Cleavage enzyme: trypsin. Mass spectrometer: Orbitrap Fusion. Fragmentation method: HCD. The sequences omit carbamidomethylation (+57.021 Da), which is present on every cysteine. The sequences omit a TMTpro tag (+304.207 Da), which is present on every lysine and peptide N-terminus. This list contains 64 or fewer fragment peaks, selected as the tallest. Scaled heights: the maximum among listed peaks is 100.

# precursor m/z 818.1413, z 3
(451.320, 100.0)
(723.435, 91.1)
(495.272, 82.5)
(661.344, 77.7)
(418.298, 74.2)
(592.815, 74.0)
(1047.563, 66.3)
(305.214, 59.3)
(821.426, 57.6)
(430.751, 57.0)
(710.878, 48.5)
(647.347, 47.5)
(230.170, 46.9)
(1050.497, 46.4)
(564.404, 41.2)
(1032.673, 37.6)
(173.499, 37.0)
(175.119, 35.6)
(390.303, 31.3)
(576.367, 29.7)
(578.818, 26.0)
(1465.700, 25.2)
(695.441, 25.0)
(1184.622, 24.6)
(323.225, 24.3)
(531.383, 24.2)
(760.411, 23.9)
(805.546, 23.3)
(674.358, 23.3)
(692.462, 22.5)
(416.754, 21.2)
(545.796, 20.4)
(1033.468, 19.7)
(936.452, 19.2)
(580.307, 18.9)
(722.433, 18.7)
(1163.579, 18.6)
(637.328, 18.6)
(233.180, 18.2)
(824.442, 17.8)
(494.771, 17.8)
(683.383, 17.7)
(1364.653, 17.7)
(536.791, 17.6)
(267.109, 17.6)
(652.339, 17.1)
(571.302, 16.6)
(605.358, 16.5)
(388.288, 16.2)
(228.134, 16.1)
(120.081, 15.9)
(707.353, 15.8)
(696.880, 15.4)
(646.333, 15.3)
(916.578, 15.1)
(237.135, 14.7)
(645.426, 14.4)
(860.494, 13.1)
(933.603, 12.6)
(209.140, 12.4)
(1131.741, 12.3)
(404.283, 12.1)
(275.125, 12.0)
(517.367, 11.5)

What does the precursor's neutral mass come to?
(m/z − 1.00728) × 3 = 2451.402 Da.

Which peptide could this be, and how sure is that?
1. IITENGDHHVVQLQLK (near certain)

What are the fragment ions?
{"451.320": "y1", "661.344": "b9^2", "418.298": "b1", "592.815": "b8^2", "1047.563": "b7", "305.214": "whole tag", "710.878": "b10^2", "564.404": "y2", "1032.673": "y6", "390.303": "a1", "1184.622": "b8", "531.383": "b2", "760.411": "b11^2", "805.546": "y4", "692.462": "y3", "824.442": "b12^2", "652.339": "b9-H2O^2", "916.578": "y5-NH3", "933.603": "y5", "1131.741": "y7"}
Probably co-isolated: SADESGQALLAAGHYASDEVR, charge 3, m/z 817.74; its peaks: y1 175.119, b4 707.353, y9 1033.468, b8 1050.497, b9 1163.579